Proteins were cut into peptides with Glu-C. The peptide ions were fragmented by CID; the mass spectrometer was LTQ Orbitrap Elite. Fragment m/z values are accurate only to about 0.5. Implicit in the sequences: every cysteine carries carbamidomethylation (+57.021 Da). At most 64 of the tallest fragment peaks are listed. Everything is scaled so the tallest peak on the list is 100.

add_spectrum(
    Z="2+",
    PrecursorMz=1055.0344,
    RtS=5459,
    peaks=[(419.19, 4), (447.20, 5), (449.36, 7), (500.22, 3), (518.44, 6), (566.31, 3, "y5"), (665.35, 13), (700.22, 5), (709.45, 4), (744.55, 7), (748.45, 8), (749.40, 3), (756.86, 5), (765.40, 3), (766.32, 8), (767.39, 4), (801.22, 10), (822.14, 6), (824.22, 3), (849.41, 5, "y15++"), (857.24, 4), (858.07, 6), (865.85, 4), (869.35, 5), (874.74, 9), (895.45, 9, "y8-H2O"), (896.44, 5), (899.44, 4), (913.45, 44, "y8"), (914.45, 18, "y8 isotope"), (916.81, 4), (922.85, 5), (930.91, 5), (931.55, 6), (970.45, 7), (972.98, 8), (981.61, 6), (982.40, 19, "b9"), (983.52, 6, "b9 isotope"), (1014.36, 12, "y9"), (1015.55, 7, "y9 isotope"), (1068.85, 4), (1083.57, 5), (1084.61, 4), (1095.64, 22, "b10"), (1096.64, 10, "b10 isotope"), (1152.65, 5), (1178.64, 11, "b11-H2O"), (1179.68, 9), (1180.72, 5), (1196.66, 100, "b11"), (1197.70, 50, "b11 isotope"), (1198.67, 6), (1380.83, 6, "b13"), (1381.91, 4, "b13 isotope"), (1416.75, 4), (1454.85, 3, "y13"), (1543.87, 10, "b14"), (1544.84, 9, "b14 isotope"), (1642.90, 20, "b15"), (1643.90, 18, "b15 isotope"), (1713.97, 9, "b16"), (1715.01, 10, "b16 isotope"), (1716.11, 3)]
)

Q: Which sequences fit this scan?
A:
1. IIANDQGNRITPSYVAFTE (0.99)

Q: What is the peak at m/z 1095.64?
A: At m/z 1095.64: b10, corresponding to the first 10 residues (IIANDQGNRI), charge 1+.

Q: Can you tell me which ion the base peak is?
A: What appears at m/z 1196.66 is b11, namely the first 11 residues (IIANDQGNRIT), charge 1+.